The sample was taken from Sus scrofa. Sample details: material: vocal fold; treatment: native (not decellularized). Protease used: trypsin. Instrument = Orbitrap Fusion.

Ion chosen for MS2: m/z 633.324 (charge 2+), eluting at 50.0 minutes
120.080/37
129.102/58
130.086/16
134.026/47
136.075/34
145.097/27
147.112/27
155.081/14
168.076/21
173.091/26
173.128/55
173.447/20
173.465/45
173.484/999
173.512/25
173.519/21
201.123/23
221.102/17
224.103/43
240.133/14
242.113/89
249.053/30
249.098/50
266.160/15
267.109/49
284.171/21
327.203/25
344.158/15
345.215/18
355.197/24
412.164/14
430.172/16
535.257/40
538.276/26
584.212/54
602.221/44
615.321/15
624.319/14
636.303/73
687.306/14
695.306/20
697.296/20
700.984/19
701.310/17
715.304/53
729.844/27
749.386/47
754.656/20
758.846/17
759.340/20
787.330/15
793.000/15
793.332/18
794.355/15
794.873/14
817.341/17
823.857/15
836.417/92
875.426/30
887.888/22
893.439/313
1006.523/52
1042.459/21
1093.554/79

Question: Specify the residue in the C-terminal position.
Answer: Residue: lysine (K).

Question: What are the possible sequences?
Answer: ATSLGSLTC[+58.0055]QVK, 99%

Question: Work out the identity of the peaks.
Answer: y(1)-H2O (129.10), y(1)-NH3 (130.09), a(2) (145.10), y(1) (147.11), b(2)-H2O (155.08), b(2) (173.09), b(3)-H2O (242.11), b(4)-H2O (355.20), y(4) (535.26), y(10)-H2O++ (538.28), precursor-H2O++ (624.32), y(5) (636.30), y(6) (749.39), y(7) (836.42), y(8)-H2O (875.43), y(8) (893.44), y(9) (1006.52), y(10) (1093.55)

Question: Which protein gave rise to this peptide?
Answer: Thyroglobulin (TG, F1RRV3), residues 1586 to 1597; the same sequence is also encoded elsewhere (other genes: 8).

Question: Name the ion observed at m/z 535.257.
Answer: The signal at m/z 535.257 corresponds to y(4), namely the last 4 residues (CQVK), charge 1+.